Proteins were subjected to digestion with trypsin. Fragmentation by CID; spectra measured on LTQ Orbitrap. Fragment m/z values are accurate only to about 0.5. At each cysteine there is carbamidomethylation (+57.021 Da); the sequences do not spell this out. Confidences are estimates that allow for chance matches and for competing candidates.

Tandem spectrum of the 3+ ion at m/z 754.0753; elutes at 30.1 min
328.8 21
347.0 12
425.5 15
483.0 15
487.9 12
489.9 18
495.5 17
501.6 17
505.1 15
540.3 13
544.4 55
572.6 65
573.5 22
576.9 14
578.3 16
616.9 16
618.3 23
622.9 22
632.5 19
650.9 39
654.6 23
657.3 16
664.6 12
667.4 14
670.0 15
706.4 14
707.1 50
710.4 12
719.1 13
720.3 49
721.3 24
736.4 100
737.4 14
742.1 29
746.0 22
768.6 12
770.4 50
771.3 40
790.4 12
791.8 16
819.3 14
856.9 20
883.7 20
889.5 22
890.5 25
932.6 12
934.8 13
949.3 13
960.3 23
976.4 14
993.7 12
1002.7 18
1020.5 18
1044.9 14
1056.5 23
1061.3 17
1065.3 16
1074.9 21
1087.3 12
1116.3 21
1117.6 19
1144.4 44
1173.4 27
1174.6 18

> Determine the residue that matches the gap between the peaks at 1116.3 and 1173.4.
Between the peaks lies a gap of 57.1, matching glycine (G), for which the residue mass is 57.0.

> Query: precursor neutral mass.
(m/z − 1.00728) × 3 = 2259.204 Da.

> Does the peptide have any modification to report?
No modifications to list.

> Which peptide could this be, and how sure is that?
- AAYSTGKPALGVGPGNVPAYIEK: high

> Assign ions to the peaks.
y6 = 720.3; y10 = 1087.3; y10^2+ = 544.4; y11 = 1144.4; y11^2+ = 572.6; y13^2+ = 650.9; y14^2+ = 707.1; y18^2+ = 883.7; b10 = 960.3; b12 = 1116.3; b13 = 1173.4; b17^2+ = 770.4; b13-18^2+ = 578.3; y7 or b18^2+ = 819.3

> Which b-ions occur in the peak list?
b10, b12, b13 and b17.

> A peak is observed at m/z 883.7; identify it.
m/z 883.7 is labelled y18^2+, which refers to the last 18 residues (GKPALGVGPGNVPAYIEK), charge 2+.